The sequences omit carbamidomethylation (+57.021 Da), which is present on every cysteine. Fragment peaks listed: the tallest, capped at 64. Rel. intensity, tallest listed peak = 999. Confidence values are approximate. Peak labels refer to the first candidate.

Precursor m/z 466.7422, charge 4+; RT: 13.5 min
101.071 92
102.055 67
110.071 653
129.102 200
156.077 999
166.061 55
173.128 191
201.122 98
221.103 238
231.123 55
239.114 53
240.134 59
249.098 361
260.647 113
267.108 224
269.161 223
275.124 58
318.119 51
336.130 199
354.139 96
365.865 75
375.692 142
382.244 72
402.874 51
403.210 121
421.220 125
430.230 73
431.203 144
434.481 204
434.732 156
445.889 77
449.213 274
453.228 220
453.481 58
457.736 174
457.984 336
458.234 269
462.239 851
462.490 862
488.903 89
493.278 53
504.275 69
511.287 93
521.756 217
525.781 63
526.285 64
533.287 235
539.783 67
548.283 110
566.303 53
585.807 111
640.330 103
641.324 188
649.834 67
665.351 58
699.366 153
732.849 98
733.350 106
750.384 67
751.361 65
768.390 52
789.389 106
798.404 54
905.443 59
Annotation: 156.077 -> y1 | 269.161 -> y2 | 382.244 -> y3 | 511.287 -> y4 | 640.330 -> y5 | 768.390 -> y6 | 905.443 -> y7 | 453.228 -> y7(2+) | 521.756 -> y8(2+) | 585.807 -> y9(2+) | 649.834 -> y10(2+) | 699.366 -> y11(2+) | 504.275 -> y12(3+) | 533.287 -> y13(3+) | 434.481 -> y14(4+) | 267.108 -> b2 | 354.139 -> b3 | 798.404 -> b13(2+) | 493.278 -> y4-H2O | 750.384 -> y6-H2O | 751.361 -> y6-NH3 | 375.692 -> y6-H2O(2+) | 641.324 -> y10-NH3(2+) | 249.098 -> b2-H2O | 336.130 -> b3-H2O | 449.213 -> b4-H2O | 548.283 -> b5-H2O | 403.210 -> b7-NH3(2+) | 539.783 -> b9-H2O(2+) | 732.849 -> b12-H2O(2+) | 733.350 -> b12-NH3(2+) | 789.389 -> b13-H2O(2+) | 102.055 -> a1 | 239.114 -> a2 | 462.239 -> precursor-H2O(4+) | 462.490 -> precursor-NH3(4+) | 173.128 -> internal SI-CO | 201.122 -> internal SI | 275.124 -> internal HH | 101.071 -> imm Q | 110.071 -> imm H | 434.732 -> y14(4+)+i
Best match: EHSIVQKHHQEEIIH
Conf.: confident
Modified residues: none
Calculated monoisotopic mass: 1862.9387 Da
Precursor error: +0.5 ppm
Explained intensity: 77%
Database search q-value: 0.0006
Order not shown by the fragments: none

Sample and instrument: Experimental condition: run type: standard; material: synthetic tryptic peptide pool. Acquisition details: instrument Orbitrap Fusion ETD, fragmentation HCD. Sample: chemically synthesised peptides.